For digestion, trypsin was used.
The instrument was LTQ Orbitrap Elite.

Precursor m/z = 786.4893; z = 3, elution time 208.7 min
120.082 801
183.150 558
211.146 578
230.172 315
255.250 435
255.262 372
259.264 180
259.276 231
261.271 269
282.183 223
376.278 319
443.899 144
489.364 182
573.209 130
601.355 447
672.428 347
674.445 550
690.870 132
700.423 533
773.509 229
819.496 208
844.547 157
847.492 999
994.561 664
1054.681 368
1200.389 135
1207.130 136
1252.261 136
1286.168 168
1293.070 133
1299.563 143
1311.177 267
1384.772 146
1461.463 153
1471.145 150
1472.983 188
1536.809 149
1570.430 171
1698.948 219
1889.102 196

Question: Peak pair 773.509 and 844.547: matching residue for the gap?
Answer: The residue matching the gap of 71.038 is alanine (A), residue mass 71.037.

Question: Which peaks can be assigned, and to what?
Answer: {"imm F": 120.082, "int. PI-CO": 183.150, "int. PI": 211.146, "intact tag": 230.172, "int. PIA": 282.183, "y1": 376.278, "y2": 489.364, "b5": 601.355, "a6": 672.428, "y4": 674.445, "b6": 700.423, "y5": 773.509, "a7": 819.496, "y6": 844.547, "b7": 847.492, "b8": 994.561, "y8": 1054.681}

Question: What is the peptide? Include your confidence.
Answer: [+229.1629]-GGIGSVFFPIVPIAVGQLK[+229.1629] (99%)

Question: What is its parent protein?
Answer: CD109 antigen (MGAL_10B025419, A0A8B6DG16), residues 875 to 893.

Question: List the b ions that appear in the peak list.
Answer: b5, b6, b7 and b8.

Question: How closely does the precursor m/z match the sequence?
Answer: With a calculated m/z of 786.4835, the error comes to +7.3 ppm.